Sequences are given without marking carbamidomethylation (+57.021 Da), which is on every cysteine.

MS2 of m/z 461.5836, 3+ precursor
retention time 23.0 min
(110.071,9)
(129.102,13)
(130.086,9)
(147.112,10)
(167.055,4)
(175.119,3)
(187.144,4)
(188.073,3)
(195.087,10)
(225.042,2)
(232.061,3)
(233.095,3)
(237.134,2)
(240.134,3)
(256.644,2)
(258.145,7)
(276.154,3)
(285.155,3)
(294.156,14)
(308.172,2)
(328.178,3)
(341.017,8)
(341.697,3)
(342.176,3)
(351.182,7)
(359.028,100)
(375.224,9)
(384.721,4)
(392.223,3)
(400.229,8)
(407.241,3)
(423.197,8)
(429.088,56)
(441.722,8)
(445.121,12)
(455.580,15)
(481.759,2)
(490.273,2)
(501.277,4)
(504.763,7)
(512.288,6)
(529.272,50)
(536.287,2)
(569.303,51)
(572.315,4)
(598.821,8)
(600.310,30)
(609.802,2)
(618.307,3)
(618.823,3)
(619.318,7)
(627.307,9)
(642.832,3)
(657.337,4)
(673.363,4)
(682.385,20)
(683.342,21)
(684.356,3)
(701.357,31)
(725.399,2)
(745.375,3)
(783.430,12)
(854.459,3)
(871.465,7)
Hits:
* RVSGEATIGHVEK - 99%
Mods: none | Molecular formula: C58H99N19O20 | Share of listed intensity explained: 60% | Organism: Homo sapiens | Observed mass: 1381.729 Da
Annotation: y1 (147.112) | y2 (276.154) | y3 (375.224) | y4 (512.288) | y4^2 (256.644) | y5 (569.303) | y5^2 (285.155) | y6 (682.385) | y6^2 (341.697) | y7 (783.430) | y7^2 (392.223) | y8 (854.459) | b4 (400.229) | b5 (529.272) | b6 (600.310) | b7 (701.357) | b7^2 (351.182) | b9 (871.465) | b10^2 (504.763) | b12^2 (618.823) | y1-18 (129.102) | y1-17 (130.086) | y2-18 (258.145) | b7-18 (683.342) | b7-18^2 (342.176) | a5 (501.277) | a6 (572.315) | a7 (673.363) | parent-18^3 (455.580) | GH internal (195.087) | HV internal (237.134) | GHV internal (294.156) | IGH internal (308.172) | IGHV internal (407.241) | GHVE internal (423.197) | imm(H) (110.071)

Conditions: The sample was prepared from Homo sapiens. Precursor fragmentation: HCD.